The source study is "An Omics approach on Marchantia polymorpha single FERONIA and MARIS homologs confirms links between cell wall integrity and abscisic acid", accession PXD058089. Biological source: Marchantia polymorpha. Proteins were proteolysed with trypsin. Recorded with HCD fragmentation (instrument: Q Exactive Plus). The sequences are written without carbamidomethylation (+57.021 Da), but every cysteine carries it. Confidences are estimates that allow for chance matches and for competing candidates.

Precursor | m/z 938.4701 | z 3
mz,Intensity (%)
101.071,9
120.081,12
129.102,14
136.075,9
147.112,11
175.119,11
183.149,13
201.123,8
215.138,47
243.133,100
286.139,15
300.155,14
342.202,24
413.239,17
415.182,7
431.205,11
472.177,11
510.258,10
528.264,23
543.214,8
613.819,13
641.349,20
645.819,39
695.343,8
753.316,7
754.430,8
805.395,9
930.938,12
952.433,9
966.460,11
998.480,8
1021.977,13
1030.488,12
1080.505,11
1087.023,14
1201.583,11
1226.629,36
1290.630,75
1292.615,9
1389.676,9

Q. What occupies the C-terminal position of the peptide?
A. K, lysine.

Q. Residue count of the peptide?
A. A total of 24 residues.

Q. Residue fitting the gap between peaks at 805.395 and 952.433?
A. The distance between the peaks is 147.038, which fits the residue mass of methionine (M) with oxidation, 147.035.

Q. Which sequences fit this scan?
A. IEVADLLQANQNDVPIQM[Oxidation]FQVM[Oxidation]HK
Estimated probability: 0.99

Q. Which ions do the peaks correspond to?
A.
ion	m/z
y1	147.112
y3	431.205
y6	805.395
y7	952.433
y8	1080.505
y10	1290.630
y10++	645.819
y11++	695.343
y15++	930.938
y16++	966.460
y17++	1030.488
y18++	1087.023
b2	243.133
b3	342.202
b4	413.239
b5	528.264
b6	641.349
b7	754.430
y1-H2O	129.102
y10-CH4SO	1226.629
y10-CH4SO++	613.819
y17-CH4SO++	998.480
y17-NH3++	1021.977
b5-H2O	510.258
a2	215.138
int. VAD	286.139
int. EVA	300.155
int. EVAD	415.182
int. NQND	472.177
immonium Q	101.071
immonium F	120.081

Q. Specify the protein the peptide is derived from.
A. C2 domain-containing protein (AXG93_4368s2450, A0A176VYA7), residues 109 to 132; the same sequence is also encoded elsewhere (other genes: 1).